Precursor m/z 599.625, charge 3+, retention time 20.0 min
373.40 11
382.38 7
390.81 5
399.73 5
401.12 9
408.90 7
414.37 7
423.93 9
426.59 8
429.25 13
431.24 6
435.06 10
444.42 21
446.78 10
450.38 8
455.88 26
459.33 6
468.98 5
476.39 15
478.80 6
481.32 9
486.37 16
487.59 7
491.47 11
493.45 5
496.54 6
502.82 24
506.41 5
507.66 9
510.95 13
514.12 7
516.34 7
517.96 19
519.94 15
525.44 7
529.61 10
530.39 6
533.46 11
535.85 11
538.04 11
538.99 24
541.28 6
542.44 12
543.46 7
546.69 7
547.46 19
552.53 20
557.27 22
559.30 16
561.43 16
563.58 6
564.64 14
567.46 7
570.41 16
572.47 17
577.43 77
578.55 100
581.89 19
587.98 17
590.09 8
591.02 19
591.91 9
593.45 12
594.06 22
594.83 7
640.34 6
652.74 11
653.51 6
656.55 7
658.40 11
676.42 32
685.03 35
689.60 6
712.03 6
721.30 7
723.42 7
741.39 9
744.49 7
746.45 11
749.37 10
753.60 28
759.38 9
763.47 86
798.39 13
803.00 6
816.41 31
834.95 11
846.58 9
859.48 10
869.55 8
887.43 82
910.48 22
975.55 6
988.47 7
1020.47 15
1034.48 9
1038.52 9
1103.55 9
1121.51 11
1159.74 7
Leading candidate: GAYHGATTGAM(+15.99)SVTSNKK 99%
Modifications: oxidation on M11 | Molecular formula: C74H121N23O27S | Calculated monoisotopic mass: 1795.8523 Da | Share of listed intensity explained: 48% | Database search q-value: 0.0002 | Measured neutral mass: 1795.853 Da
Peak annotations:
* 476.39 = y4
* 577.43 = y5
* 676.42 = y6
* 763.47 = y7
* 910.48 = y8
* 455.88 = y8 2+
* 491.47 = y9 2+
* 1038.52 = y10
* 519.94 = y10 2+
* 570.41 = y11 2+
* 656.55 = y13 2+
* 685.03 = y14 2+
* 753.60 = y15 2+
* 834.95 = y16 2+
* 429.25 = b4
* 557.27 = b6
* 759.38 = b8
* 816.41 = b9
* 887.43 = b10
* 444.42 = b10 2+
* 1034.48 = b11
* 517.96 = b11 2+
* 1121.51 = b12
* 459.33 = y4-NH3
* 559.30 = y5-H2O
* 746.45 = y7-NH3
* 640.34 = b7-H2O
* 741.39 = b8-H2O
* 798.39 = b9-H2O
* 561.43 = b12 2+ or y11-H2O 2+
* 658.40 = b7 or y6-H2O

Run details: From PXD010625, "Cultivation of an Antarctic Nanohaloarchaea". Recorded for this sample: run type: fraction series; organism: Candidatus Nanohaloarchaeum antarcticus with Halorubrum lacusprofundi (enrichment co-culture); material: cells (whole cell protein extract); extract: SDS-PAGE gel slice, in-gel trypsin digest; fraction: gel slice 52-95 kDa. Cleavage enzyme: trypsin. Run on Orbitrap Fusion Lumos. Low-resolution MS/MS; allow 0.5 m/z on fragment masses.